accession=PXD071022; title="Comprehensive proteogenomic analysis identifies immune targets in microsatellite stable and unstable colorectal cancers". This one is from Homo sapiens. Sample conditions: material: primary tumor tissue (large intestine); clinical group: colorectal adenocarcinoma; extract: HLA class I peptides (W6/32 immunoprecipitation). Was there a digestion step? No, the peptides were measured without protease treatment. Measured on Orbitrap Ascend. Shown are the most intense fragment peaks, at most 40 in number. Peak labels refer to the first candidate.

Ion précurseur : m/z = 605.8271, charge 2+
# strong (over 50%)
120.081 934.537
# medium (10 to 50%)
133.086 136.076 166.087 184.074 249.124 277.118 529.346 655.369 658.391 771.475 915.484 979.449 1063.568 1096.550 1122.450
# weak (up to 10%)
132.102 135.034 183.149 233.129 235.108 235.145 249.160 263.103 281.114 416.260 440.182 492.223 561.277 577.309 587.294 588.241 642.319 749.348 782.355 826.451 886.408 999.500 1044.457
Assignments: y1 132.102, y3 416.260, y4 529.346, y5 658.391, y6 771.475, y7 934.537, b2 277.118, b3 440.182, a2 249.124, imm F 120.081, imm Y 136.076
Call: FEYLEIRQL (prob. 99%)
Molecular formula: C57H87N13O16
Calculated mass: 1209.6394 Da
Cleavages seen: 6 of 8
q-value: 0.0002
From protein: Myeloid differentiation primary response protein MyD88 (MYD88, Q99836)
Species: Homo sapiens
Measured neutral mass: 1209.640 Da
Order not shown by the fragments: F1-E2, R7-Q8